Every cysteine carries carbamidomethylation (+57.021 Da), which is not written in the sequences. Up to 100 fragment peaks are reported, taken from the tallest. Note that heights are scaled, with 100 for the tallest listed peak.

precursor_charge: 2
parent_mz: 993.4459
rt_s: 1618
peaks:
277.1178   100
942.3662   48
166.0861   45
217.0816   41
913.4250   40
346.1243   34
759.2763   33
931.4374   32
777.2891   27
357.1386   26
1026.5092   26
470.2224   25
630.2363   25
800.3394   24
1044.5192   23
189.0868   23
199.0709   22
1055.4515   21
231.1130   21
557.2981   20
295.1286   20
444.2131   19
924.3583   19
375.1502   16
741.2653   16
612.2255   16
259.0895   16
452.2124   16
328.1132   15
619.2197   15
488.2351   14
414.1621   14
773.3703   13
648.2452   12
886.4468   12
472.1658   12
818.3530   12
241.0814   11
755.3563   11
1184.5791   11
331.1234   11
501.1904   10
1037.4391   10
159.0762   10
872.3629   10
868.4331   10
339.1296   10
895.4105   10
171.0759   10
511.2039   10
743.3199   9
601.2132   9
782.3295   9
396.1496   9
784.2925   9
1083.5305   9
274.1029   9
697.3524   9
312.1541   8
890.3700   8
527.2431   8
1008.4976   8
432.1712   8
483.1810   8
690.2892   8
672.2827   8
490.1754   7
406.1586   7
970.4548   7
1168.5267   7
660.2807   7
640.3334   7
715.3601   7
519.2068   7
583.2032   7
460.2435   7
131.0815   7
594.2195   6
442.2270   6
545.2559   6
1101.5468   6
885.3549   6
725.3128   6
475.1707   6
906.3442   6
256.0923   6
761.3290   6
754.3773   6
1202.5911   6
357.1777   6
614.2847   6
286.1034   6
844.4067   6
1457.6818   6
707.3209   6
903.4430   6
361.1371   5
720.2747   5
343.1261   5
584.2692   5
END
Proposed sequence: SAN(+0.98)TISDQLLGTGSESEEF
How sure: 98%
Could also be: -
Mods: deamidation on N3
Molecular formula: C82H128N20O37
Theoretical neutral mass: 1984.8749 Da
Matched intensity: 56%
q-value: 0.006
Fragment ions: 131.0815 = a2, 159.0762 = b2, 166.0861 = y1, 189.0868 = internal N(+0.98)T-CO, 199.0709 = internal N(+0.98)T-H2O, 217.0816 = internal N(+0.98)T, 256.0923 = b3-H2O, 274.1029 = b3, 277.1178 = y2-H2O, 295.1286 = y2, 328.1132 = internal ESE-H2O, 331.1234 = internal SDQ, 346.1243 = internal ESE, 357.1386 = b4-H2O, 357.1777 = internal DQL, 361.1371 = internal GSES, 375.1502 = b4, 406.1586 = y3-H2O, 470.2224 = b5-H2O, 488.2351 = b5, 511.2039 = y4, 672.2827 = b7-H2O, 690.2892 = b7, 784.2925 = y7, 800.3394 = b8-H2O, 818.3530 = b8, 885.3549 = y8, 903.4430 = a9, 913.4250 = b9-H2O, 924.3583 = y9-H2O, 931.4374 = b9, 942.3662 = y9, 1026.5092 = b10-H2O, 1037.4391 = y10-H2O, 1044.5192 = b10, 1055.4515 = y10, 1083.5305 = b11-H2O, 1101.5468 = b11, 1168.5267 = y11, 1184.5791 = b12-H2O, 1202.5911 = b12, 1457.6818 = b15-H2O

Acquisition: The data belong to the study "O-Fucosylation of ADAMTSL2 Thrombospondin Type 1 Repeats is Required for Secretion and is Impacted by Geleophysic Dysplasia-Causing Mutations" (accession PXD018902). Source species: Mus musculus. The sample: strain: HEK293T (expression host); material: purified recombinant ADAMTSL2-Myc-6xHis protein. The digest was prepared with chymotrypsin. Setup: Q Exactive, HCD.